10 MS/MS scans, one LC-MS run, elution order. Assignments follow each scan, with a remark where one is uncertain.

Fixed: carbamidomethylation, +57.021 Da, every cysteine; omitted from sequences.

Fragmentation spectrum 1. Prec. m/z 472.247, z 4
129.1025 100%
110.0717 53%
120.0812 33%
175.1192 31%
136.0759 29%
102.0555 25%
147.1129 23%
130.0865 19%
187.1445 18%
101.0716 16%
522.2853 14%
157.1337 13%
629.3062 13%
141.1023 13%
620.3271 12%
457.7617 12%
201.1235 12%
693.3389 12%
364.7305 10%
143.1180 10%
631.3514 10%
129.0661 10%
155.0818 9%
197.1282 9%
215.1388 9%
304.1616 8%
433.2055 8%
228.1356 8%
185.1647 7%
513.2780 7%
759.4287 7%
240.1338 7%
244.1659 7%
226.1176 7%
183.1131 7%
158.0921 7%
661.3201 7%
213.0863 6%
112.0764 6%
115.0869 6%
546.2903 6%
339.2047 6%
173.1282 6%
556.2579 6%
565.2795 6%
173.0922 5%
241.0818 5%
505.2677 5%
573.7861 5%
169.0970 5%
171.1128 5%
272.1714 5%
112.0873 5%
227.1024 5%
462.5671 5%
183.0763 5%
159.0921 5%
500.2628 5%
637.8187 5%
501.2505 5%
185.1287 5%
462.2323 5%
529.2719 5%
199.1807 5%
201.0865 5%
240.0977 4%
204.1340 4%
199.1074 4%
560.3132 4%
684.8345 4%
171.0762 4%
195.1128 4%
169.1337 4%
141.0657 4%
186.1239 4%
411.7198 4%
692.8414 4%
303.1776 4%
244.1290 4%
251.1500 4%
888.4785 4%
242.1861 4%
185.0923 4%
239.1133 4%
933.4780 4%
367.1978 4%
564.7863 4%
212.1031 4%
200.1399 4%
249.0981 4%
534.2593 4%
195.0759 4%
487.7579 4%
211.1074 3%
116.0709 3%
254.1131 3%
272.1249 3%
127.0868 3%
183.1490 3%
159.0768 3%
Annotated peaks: immonium Q = 101.0716, a1 = 102.0555, immonium R-NH3 = 112.0873, y1-H2O = 129.1025, y1-NH3 = 130.0865, y1 = 147.1129, a2 = 173.0922, b2-H2O = 183.0763, b2 = 201.0865, a3 = 244.1290, b3-H2O = 254.1131, b3 = 272.1249, b4-H2O = 367.1978, y8-H2O²⁺ = 500.2628, y12³⁺ = 501.2505, y4 = 560.3132, y9-H2O²⁺ = 564.7863, y9-NH3²⁺ = 565.2795, y9²⁺ = 573.7861, y10-NH3²⁺ = 629.3062, y5 = 631.3514, y10²⁺ = 637.8187, y11-H2O²⁺ = 692.8414, y11-NH3²⁺ = 693.3389, y7 = 888.4785
Potential peptides:
  EAALVQQEEEKAEQRK | 0.99

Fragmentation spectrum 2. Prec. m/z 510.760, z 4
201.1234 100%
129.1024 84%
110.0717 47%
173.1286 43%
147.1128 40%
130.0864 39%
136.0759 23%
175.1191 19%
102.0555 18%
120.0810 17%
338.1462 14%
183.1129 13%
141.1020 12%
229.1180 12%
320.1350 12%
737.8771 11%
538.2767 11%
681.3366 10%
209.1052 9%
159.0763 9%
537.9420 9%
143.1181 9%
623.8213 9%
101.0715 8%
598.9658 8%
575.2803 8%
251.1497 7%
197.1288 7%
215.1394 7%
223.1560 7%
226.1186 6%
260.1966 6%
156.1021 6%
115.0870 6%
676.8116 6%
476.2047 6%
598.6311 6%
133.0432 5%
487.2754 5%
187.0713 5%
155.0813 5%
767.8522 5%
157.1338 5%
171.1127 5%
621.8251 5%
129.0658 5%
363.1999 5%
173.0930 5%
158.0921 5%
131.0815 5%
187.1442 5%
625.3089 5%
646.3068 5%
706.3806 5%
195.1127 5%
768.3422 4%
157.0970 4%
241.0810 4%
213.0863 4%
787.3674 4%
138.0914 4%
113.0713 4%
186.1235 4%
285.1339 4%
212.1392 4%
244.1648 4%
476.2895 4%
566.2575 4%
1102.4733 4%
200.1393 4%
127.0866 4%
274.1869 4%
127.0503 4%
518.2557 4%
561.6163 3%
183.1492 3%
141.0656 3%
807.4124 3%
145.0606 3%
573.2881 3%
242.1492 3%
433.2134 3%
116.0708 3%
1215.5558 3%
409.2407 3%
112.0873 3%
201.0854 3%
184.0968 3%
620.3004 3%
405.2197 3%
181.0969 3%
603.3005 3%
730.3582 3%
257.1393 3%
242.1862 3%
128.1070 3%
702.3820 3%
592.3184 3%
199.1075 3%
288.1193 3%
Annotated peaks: immonium E = 102.0555, immonium H = 110.0717, immonium R-NH3 = 112.0873, y1-H2O = 129.1024, y1-NH3 = 130.0864, y1 = 147.1128, a2 = 201.1234, b2 = 229.1180, y2-H2O = 242.1862, y2 = 260.1966, internal-EAH-H2O = 320.1350, internal-EAH = 338.1462, y8²⁺ = 487.2754, y14³⁺ = 537.9420, y14³⁺ M+1 = 538.2767, y15³⁺ = 561.6163, b5 = 566.2575, y11²⁺ = 623.8213, y12²⁺ = 681.3366, y13²⁺ = 737.8771
Potential peptides:
  DLEAHIDSAN(+0.98)KNRDEAIK | 0.80

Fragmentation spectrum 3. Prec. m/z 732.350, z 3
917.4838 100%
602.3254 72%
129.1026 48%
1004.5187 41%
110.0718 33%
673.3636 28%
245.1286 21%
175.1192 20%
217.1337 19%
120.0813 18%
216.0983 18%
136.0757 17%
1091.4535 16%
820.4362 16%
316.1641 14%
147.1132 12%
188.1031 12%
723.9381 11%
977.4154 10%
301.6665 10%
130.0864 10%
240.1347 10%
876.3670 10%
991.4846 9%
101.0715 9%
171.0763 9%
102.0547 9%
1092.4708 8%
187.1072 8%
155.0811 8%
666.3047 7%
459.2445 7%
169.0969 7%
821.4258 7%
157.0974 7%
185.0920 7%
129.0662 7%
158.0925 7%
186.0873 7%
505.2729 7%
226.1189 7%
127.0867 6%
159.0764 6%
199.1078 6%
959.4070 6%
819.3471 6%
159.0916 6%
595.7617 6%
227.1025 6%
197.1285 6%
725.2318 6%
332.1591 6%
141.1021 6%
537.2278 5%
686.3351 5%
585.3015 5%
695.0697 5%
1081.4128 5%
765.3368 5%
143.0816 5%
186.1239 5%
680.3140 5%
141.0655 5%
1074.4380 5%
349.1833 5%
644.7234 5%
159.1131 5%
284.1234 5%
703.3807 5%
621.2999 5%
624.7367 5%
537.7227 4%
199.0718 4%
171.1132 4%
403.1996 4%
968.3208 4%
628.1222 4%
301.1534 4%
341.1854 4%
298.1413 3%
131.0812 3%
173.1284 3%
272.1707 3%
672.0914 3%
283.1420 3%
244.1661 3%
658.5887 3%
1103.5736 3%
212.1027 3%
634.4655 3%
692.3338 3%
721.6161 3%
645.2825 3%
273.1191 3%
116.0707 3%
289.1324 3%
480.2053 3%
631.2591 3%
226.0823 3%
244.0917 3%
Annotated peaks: immonium E = 102.0547, immonium F = 120.0813, internal-PG-CO = 127.0867, internal-GV-CO = 129.1026, internal-TG-CO = 131.0812, internal-TG-H2O = 141.0655, internal-AP-CO = 141.1021, internal-PG = 155.0811, internal-GV = 157.0974, y1-NH3 = 158.0925, internal-TG = 159.0764, internal-VS-CO = 159.1131, internal-AP = 169.0969, y1 = 175.1192, internal-SP = 185.0920, internal-AN = 186.0873, internal-VS = 187.1072, a2 = 188.1031, b2-NH3 = 199.0718, b2 = 216.0983, internal-PF-CO = 217.1337, internal-APG = 226.1189, internal-PF = 245.1286, b3 = 273.1191, y6²⁺ = 301.6665, internal-PFA = 316.1641, y3-NH3 = 332.1591, y3 = 349.1833, internal-SPFA = 403.1996, y9²⁺ = 459.2445, b10-H2O²⁺ = 480.2053, y5 = 505.2729, b11-H2O²⁺ = 537.2278, b11-NH3²⁺ = 537.7227, y6-NH3 = 585.3015, b12²⁺ = 595.7617, y6 = 602.3254, b6 = 645.2825, y7 = 673.3636, b8 = 819.3471, y8 = 820.4362, y9 = 917.4838, b10-H2O = 959.4070, b10 = 977.4154, y10 = 1004.5187, b11-NH3 = 1074.4380, b11 = 1091.4535, y11 = 1103.5736
Potential peptides:
  NTGDKESSSANVSPFAPGVSSR isolated at M+1 | 0.90

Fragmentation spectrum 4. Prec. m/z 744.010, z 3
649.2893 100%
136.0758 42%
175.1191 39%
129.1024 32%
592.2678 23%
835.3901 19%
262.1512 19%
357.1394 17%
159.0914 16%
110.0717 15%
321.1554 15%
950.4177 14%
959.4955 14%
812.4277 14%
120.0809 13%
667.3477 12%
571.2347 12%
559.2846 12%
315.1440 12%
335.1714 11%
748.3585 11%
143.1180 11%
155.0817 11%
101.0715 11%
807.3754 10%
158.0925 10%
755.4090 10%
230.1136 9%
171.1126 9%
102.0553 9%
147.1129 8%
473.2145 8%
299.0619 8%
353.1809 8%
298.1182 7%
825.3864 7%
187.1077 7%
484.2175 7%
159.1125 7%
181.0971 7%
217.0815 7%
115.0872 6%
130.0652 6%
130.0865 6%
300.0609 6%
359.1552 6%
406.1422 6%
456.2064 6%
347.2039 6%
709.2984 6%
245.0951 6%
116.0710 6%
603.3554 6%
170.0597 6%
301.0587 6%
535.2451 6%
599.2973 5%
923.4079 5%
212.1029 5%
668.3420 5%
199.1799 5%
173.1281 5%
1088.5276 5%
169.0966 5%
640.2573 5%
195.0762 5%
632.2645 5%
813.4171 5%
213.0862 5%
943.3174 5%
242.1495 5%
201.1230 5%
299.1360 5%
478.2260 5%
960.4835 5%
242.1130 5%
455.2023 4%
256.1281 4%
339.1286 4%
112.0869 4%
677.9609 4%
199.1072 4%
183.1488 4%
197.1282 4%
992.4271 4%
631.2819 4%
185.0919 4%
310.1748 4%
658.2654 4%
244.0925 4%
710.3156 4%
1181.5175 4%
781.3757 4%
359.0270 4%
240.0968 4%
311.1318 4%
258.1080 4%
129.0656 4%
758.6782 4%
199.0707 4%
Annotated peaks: immonium Q = 101.0715, immonium E = 102.0553, immonium R-NH3 = 112.0869, y1-NH3 = 158.0925, immonium W = 159.0914, y1 = 175.1191, internal-PGS = 242.1130, internal-GTP = 256.1281, y2 = 262.1512, b2-NH3 = 298.1182, b2 = 315.1440, internal-TPGP = 353.1809, internal-PGSD = 357.1394, internal-GSDV = 359.1552, b4-H2O = 455.2023, internal-PGSDV = 456.2064, b4 = 473.2145, y4 = 478.2260, y5 = 535.2451, internal-PGSDVD = 571.2347, y6 = 592.2678, y7-H2O = 631.2819, y7-NH3 = 632.2645, y7 = 649.2893, y8 = 748.3585, b8-H2O = 807.3754, b8 = 825.3864, y9 = 835.3901, y10 = 950.4177, b12 = 1181.5175
Potential peptides:
  WQGTPGPTPGSDVDSVGGGSESR | 0.90

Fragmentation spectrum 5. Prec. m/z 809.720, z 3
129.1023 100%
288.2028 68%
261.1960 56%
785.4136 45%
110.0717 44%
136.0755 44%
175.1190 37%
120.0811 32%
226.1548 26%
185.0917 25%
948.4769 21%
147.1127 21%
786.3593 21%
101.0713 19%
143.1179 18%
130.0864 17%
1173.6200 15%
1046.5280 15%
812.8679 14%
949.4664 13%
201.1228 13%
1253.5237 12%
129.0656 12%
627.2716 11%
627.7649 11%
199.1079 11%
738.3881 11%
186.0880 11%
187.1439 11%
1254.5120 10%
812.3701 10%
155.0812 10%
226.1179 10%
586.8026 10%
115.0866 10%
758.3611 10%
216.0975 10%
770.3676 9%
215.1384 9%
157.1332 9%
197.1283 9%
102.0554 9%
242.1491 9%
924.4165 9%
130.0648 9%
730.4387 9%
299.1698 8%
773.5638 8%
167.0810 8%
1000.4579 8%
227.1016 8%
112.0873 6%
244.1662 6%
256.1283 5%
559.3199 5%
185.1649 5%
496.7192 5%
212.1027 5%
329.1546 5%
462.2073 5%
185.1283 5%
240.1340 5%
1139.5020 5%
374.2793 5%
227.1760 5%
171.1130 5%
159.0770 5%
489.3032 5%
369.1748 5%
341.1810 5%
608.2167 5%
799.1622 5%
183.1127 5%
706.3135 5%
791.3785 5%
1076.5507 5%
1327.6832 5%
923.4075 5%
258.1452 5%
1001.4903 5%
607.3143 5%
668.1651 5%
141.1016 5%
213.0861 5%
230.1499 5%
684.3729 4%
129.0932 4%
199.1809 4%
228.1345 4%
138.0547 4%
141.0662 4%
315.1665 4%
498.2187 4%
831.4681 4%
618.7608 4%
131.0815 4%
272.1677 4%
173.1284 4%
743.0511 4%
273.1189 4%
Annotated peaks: immonium E = 102.0554, immonium H = 110.0717, immonium R-NH3 = 112.0873, immonium F = 120.0811, immonium Y = 136.0755, y1 = 175.1190, y2 = 288.2028, b3 = 329.1546, internal-N(+0.98)PK = 341.1810, b7²⁺ = 462.2073, b8-H2O²⁺ = 496.7192, internal-PEVGD = 498.2187, y5 = 559.3199, b10-H2O²⁺ = 618.7608, b10²⁺ = 627.7649, a6 = 758.3611, y7 = 785.4136, b6 = 786.3593, b13-H2O²⁺ = 812.8679, b7 = 923.4075, y8 = 948.4769, b9 = 1139.5020, y10 = 1173.6200, b10 = 1254.5120
Potential peptides:
  RGDFFYHSEN(+0.98)PKYPEVGDLR | 0.55
  RGDFFYHSENPKYPEVGDLR isolated at M+1 | 0.40

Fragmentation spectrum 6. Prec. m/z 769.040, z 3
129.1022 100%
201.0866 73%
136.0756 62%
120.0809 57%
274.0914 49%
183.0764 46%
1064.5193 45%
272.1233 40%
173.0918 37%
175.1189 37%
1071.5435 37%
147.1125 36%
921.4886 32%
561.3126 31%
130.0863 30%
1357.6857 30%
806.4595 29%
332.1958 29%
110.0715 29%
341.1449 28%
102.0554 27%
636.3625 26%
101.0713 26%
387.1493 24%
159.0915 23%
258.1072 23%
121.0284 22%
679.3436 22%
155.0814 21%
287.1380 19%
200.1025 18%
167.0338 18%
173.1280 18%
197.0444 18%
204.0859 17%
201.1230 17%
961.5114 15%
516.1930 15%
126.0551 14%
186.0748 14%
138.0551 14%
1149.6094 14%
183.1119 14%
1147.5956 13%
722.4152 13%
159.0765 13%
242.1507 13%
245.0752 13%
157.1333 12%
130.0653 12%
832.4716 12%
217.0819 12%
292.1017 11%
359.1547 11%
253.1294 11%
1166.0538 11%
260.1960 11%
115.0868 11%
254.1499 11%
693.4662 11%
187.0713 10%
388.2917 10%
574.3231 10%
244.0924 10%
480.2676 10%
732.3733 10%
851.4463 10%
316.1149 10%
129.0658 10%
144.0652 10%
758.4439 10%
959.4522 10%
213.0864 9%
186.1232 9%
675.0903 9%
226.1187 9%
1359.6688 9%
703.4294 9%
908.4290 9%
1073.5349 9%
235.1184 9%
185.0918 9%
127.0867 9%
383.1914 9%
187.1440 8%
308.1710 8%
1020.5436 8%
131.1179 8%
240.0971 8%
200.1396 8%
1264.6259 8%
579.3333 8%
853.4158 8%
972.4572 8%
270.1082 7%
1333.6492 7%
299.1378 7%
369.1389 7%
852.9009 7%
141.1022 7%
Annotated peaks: immonium Q = 101.0713, immonium E = 102.0554, y1-H2O = 129.1022, y1-NH3 = 130.0863, y1 = 147.1125, immonium W = 159.0915, a2 = 173.0918, b2-H2O = 183.0764, internal-AGA = 200.1025, b2 = 201.0866, internal-AGD = 244.0924, y2 = 260.1960, b3 = 272.1233, b4-H2O = 341.1449, b4 = 359.1547, y3 = 388.2917, y6 = 703.4294, y7 = 832.4716, y16²⁺ = 852.9009, y17-NH3²⁺ = 908.4290, y8 = 961.5114, y9 = 1147.5956, y11 = 1333.6492
Potential peptides:
  AEASIQAGAGDGEWEESEVKLK isolated at M+1 | 0.90

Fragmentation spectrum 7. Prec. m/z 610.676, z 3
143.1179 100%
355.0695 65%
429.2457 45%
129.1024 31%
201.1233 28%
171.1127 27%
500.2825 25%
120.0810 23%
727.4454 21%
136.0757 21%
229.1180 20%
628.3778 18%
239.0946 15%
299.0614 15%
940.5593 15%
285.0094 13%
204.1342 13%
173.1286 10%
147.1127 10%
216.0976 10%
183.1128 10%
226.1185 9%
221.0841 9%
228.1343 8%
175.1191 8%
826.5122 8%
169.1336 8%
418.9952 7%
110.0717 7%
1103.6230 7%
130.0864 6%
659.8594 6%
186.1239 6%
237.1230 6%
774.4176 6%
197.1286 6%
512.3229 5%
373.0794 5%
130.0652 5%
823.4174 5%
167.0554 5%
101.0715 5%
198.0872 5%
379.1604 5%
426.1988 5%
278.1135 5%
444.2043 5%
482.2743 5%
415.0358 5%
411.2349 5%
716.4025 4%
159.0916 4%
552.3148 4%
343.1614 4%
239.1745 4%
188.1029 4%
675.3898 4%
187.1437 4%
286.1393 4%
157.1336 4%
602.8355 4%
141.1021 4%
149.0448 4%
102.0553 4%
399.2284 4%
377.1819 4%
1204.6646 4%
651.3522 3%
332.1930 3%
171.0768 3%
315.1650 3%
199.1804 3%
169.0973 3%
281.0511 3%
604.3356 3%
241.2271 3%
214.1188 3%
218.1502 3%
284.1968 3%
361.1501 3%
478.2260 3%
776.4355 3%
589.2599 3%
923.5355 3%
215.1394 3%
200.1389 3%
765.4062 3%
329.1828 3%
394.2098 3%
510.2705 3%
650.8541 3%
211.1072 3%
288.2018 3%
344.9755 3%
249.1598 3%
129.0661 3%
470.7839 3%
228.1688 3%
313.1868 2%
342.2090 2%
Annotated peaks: immonium Q = 101.0715, y1-H2O = 129.1024, y1-NH3 = 130.0864, immonium Y = 136.0757, internal-AP-CO = 141.1021, a2 = 143.1179, y1 = 147.1127, internal-AP = 169.0973, b2 = 171.1127, y2-H2O = 186.1239, internal-NT-CO = 188.1029, internal-NT-H2O = 198.0872, internal-KA = 200.1389, internal-LD-CO = 201.1233, y2 = 204.1342, internal-NV = 214.1188, internal-NT = 216.0976, internal-PQ = 226.1185, internal-LN = 228.1343, internal-VK = 228.1688, internal-LD = 229.1180, internal-YN = 278.1135, b3 = 284.1968, internal-NVV = 313.1868, y3-NH3 = 315.1650, internal-LNT = 329.1828, y3 = 332.1930, internal-DLN = 343.1614, internal-NTY-H2O = 361.1501, internal-YNV = 377.1819, internal-NTY = 379.1604, b4 = 399.2284, y4-H2O = 411.2349, y4 = 429.2457, y9²⁺ = 470.7839, internal-TYNV = 478.2260, y5 = 500.2825, y10²⁺ = 552.3148, y11²⁺ = 602.8355, y6 = 628.3778, y12-H2O²⁺ = 650.8541, y12-NH3²⁺ = 651.3522, y12²⁺ = 659.8594, y13²⁺ = 716.4025, y7 = 727.4454, y14-NH3²⁺ = 765.4062, y8 = 826.5122, y9-NH3 = 923.5355, y9 = 940.5593, y10 = 1103.6230, y11 = 1204.6646
Potential peptides:
  GILDLNTYNVVKAPQGK | 0.99

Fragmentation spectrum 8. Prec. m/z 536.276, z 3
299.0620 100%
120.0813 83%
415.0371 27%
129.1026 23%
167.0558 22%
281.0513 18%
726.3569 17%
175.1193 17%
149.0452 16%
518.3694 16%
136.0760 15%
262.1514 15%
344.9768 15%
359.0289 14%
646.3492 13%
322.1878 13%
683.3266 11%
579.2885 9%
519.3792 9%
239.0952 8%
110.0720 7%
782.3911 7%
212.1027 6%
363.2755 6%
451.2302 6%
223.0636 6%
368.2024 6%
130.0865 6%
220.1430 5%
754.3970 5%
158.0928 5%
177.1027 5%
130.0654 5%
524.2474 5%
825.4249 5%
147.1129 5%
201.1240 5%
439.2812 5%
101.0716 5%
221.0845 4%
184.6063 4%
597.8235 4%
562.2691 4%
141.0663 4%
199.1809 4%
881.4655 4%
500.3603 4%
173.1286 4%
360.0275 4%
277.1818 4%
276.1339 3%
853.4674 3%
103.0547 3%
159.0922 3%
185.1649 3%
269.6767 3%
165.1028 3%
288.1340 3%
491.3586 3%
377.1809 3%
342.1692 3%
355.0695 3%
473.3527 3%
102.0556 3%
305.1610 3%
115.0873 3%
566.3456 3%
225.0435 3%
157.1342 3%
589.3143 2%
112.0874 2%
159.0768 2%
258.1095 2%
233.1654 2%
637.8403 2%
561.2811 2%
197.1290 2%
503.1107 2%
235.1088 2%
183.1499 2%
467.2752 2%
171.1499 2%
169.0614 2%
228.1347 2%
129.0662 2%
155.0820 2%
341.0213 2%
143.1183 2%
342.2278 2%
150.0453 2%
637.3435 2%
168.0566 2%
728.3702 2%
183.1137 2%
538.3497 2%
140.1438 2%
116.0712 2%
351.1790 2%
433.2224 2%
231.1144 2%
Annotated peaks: immonium Q = 101.0716, immonium E = 102.0556, immonium R-NH3 = 112.0874, immonium F = 120.0813, a2 = 141.0663, y1-NH3 = 158.0928, b2 = 169.0614, y1 = 175.1193, a3 = 288.1340, y2-NH3 = 305.1610, y2 = 322.1878, b6²⁺ = 342.1692, internal-PNR = 368.2024, y3-H2O = 433.2224, y3 = 451.2302, internal-PNRV = 467.2752, y4-H2O = 561.2811, internal-PNRVV = 566.3456, y4 = 579.2885, y9-NH3²⁺ = 589.3143, y9²⁺ = 597.8235, y10-H2O²⁺ = 637.3435, y10-NH3²⁺ = 637.8403, y10²⁺ = 646.3492, b6 = 683.3266, y5 = 726.3569, a7 = 754.3970, b7 = 782.3911, y6 = 825.4249, a8 = 853.4674, b8 = 881.4655
Potential peptides:
  (-17.03)-QGFPNRVVFQEFR | 0.99

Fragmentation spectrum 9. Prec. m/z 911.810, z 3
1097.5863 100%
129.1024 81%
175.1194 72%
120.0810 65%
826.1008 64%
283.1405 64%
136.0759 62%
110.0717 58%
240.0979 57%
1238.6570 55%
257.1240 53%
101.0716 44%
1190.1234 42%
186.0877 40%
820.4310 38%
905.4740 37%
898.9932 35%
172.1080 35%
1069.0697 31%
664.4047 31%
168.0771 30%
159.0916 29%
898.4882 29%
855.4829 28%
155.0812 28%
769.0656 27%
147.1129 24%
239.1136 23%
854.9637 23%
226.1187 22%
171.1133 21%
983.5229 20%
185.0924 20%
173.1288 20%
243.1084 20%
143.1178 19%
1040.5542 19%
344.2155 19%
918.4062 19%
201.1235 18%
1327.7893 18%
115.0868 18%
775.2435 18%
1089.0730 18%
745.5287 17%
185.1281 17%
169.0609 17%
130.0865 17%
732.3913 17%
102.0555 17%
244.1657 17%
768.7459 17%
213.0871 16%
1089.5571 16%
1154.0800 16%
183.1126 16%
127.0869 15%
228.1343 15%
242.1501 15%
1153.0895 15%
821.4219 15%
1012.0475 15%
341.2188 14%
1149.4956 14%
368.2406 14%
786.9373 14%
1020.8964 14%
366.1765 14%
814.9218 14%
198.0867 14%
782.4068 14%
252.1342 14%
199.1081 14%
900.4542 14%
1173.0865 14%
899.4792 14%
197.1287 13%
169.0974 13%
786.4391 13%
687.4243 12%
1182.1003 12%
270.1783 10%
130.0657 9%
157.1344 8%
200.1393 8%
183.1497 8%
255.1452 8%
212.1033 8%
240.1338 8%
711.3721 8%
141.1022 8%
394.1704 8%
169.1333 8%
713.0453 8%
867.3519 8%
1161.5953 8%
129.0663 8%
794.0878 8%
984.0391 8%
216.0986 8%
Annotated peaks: a1 = 101.0716, immonium E = 102.0555, immonium H = 110.0717, b2-H2O = 168.0771, b2-NH3 = 169.0609, y1 = 175.1194, b2 = 186.0877, internal-GAP = 226.1187, internal-GGL = 228.1343, b3-H2O = 239.1136, b3-NH3 = 240.0979, internal-GQG = 243.1084, b3 = 257.1240, internal-GLV = 270.1783, internal-PGQ = 283.1405, y6²⁺ = 344.2155, b5-NH3 = 394.1704, y12²⁺ = 664.4047, y6 = 687.4243, y14²⁺ = 786.4391, y14²⁺ M+1 = 786.9373, y25³⁺ = 826.1008, y15²⁺ = 854.9637, y16²⁺ = 898.4882, y16²⁺ M+1 = 898.9932, precursor-H2O³⁺ = 905.4740, y18²⁺ = 983.5229, y19²⁺ = 1012.0475, y20²⁺ = 1040.5542, y21²⁺ = 1069.0697, y22-NH3²⁺ = 1089.0730, y22²⁺ = 1097.5863, y23-NH3²⁺ = 1153.0895, y23²⁺ = 1161.5953, y24²⁺ = 1190.1234, y25²⁺ = 1238.6570, y12 = 1327.7893
Potential peptides:
  QGAPGQGGGGGLSHEDTLALLEGLVSRR isolated at M+1 | 0.90

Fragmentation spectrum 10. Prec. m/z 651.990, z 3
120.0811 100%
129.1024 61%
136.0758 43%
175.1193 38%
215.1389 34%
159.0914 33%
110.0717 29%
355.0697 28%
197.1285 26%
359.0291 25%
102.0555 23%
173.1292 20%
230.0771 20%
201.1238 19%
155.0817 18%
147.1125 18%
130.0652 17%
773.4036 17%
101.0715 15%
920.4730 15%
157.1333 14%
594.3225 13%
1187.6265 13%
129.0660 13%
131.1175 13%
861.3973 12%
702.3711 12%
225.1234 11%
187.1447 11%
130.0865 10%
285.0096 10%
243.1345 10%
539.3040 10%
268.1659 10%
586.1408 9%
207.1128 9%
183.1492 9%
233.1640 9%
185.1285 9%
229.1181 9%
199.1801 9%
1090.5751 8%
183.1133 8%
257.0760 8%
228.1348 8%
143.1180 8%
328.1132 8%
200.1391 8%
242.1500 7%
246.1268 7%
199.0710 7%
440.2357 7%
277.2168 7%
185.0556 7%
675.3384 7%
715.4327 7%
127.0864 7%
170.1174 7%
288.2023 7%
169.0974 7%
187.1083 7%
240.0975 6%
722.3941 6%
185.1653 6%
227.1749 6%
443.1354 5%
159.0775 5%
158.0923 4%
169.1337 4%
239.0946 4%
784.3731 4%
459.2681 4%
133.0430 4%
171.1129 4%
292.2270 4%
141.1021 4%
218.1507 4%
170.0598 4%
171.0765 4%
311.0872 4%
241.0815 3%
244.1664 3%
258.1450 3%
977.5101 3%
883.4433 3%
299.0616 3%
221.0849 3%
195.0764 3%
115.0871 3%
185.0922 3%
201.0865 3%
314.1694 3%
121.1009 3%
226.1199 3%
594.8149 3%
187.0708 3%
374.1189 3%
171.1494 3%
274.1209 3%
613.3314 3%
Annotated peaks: a1 = 102.0555, immonium H = 110.0717, immonium F = 120.0811, immonium Y = 136.0758, y1-NH3 = 158.0923, y1 = 175.1193, a2 = 215.1389, b2-H2O = 225.1234, b2 = 243.1345, internal-PGL = 268.1659, y2 = 288.2023, y4 = 539.3040, y10²⁺ = 594.3225, y5 = 702.3711, y6 = 773.4036, y7 = 920.4730, y9 = 1090.5751, y10 = 1187.6265
Potential peptides:
  EIDN(+0.98)FFPGLFAYHNIR | 0.90
  EIDNFFPGLFAYHNIR isolated at M+1 | 0.05

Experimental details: Sample organism: Homo sapiens. Enzymatic digestion was performed using trypsin. Fragmentation | HCD.